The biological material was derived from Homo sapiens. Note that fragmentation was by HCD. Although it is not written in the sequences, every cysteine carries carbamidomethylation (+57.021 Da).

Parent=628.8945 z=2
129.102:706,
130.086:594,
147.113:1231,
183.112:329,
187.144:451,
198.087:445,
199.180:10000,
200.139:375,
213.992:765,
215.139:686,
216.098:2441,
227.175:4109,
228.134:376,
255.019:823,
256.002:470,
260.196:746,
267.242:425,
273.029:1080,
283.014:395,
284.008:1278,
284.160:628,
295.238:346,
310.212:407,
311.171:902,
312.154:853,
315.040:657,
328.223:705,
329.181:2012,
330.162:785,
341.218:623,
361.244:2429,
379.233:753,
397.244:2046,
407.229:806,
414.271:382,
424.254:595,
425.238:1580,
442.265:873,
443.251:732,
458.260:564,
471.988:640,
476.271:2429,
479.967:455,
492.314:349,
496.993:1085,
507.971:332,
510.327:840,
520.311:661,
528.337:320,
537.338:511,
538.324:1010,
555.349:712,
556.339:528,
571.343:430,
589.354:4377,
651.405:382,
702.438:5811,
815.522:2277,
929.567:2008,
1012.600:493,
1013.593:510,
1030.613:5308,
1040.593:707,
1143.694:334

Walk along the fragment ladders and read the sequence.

For precursor m/z 628.8945 and charge 2+: neutral mass 1255.774 Da.

The y series goes from the C-terminus, and its starting value is water plus a proton (19.018):
y1 147.113: +128.095 = K
y2 260.196: +113.083 = L/I
y3 361.244: +101.048 = T
y4 476.271: +115.027 = D
y5 589.354: +113.083 = L/I
y6 702.438: +113.084 = L/I
y7 815.522: +113.084 = L/I
y8 929.567: +114.045 = N
y9 1030.613: +101.046 = T
y10 1143.694: +113.081 = L/I
What is left from the last y ion to MH+: 113.09 = L/I

b-ion series, N-terminus onward, starting at 1.007 (a proton):
b2 227.175: +226.168 = possibly L/I + L/I
b3 328.223: +101.048 = T
b4 442.265: +114.042 = N
b5 555.349: +113.084 = L/I

The peptide assignment is LLTNLLLDTLK, for which the calculated mass is 1255.775 Da. The ladders do not distinguish L from I.

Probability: 99%
Matched peaks: 129.102 = y1-H2O | 130.086 = y1-NH3 | 147.113 = y1 | 187.144 = internal LT-CO | 198.087 = internal TN-H2O | 199.180 = a2 | 200.139 = internal NL-CO | 215.139 = internal LT | 216.098 = internal TN | 227.175 = b2 | 228.134 = internal NL | 260.196 = y2 | 310.212 = b3-H2O | 311.171 = internal LTN-H2O | 328.223 = b3 | 329.181 = internal LTN | 341.218 = internal NLL | 361.244 = y3 | 414.271 = a4 | 424.254 = b4-H2O | 425.238 = b4-NH3 | 442.265 = b4 | 443.251 = internal LLDT | 458.260 = y4-H2O | 476.271 = y4 | 537.338 = b5-H2O | 538.324 = b5-NH3 | 555.349 = b5 | 571.343 = y5-H2O | 589.354 = y5 | 651.405 = b6-NH3 | 702.438 = y6 | 815.522 = y7 | 929.567 = y8 | 1012.600 = y9-H2O | 1013.593 = y9-NH3 | 1030.613 = y9 | 1143.694 = y10